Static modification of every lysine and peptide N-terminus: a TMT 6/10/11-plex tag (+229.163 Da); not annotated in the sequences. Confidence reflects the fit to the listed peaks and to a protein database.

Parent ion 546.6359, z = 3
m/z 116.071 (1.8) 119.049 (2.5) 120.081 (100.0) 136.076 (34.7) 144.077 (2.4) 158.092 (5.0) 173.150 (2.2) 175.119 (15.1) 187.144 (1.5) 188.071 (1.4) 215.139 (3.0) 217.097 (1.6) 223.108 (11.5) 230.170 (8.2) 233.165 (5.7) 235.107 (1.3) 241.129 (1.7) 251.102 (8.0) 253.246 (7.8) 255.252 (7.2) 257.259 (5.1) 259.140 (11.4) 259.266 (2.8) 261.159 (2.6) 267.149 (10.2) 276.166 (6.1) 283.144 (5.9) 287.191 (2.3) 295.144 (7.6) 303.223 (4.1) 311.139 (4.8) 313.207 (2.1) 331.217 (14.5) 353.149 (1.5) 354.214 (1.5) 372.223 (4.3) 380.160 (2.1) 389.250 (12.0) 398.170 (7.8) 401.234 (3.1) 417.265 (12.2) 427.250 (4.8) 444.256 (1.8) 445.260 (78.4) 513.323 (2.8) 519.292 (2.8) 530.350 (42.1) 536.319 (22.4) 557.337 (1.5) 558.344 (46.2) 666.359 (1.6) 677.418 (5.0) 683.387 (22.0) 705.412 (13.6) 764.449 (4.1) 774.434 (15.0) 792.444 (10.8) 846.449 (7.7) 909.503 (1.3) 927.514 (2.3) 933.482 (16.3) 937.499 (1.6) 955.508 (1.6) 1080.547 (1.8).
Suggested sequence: TNIFSYFFLTR
Confidence: confident, 99%
Modifications: only the fixed ones | Monoisotopic mass: 1636.8816 Da | Precursor error: +2.6 ppm | Bonds covered: 10 of 10 | Organism: Pisum sativum | Precursor neutral mass: 1636.886 Da
Peak identities: y1 = 175.119, y2 = 276.166, y3 = 389.250, y4 = 536.319, y5 = 683.387, y6 = 846.449, y7 = 933.482, y8 = 1080.547, b1 = 331.217, b2 = 445.260, b3 = 558.344, b4 = 705.412, b5 = 792.444, b6 = 955.508, y1-NH3 = 158.092, y2-NH3 = 259.140, y3-NH3 = 372.223, y4-NH3 = 519.292, y5-NH3 = 666.359, b2-H2O = 427.250, b5-H2O = 774.434, b6-H2O = 937.499, a1 = 303.223, a2 = 417.265, a3 = 530.350, a4 = 677.418, a5 = 764.449, a6 = 927.514, int(LT-CO) = 187.144, int(LT) = 215.139, int(FS-H2O) = 217.097, int(SY-CO) = 223.108, int(IF-CO) = 233.165, int(FS) = 235.107, int(SY) = 251.102, int(IF) = 261.159, int(FF-CO) = 267.149, int(YF-CO) = 283.144, int(FF) = 295.144, int(YF) = 311.139, int(FSY-H2O) = 380.160, int(FSY) = 398.170, Imm-F = 120.081, Imm-Y = 136.076, whole tag = 230.170

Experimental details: The biological source of the sample is Lathyrus oleraceus subsp. oleraceus. Proteins were proteolysed with trypsin. Spectrometer: Q Exactive.